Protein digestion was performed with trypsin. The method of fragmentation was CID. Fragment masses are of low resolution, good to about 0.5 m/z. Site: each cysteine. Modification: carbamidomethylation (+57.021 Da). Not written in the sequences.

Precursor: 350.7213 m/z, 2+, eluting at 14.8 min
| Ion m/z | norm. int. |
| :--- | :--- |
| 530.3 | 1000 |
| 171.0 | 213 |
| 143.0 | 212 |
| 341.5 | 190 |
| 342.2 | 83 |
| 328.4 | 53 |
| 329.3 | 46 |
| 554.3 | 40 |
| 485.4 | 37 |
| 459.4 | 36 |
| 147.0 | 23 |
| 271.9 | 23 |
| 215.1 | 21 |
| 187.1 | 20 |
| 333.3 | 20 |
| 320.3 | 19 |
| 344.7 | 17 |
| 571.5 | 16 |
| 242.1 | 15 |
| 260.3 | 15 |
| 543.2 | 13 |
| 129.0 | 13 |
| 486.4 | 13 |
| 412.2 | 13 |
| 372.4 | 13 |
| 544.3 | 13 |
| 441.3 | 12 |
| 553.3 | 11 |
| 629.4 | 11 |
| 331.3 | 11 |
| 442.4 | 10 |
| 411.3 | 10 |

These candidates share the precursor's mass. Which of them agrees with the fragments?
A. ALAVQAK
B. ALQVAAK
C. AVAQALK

Candidate C: AVAQALK. Matched ions (b and y): 3 for A, 4 for B and 10 for C.

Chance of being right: 99%
Explained peaks: 530.3 [y5]; 171.0 [b2]; 143.0 [a2]; 341.5 [p-18^2]; 554.3 [b6]; 459.4 [y4]; 147.0 [y1]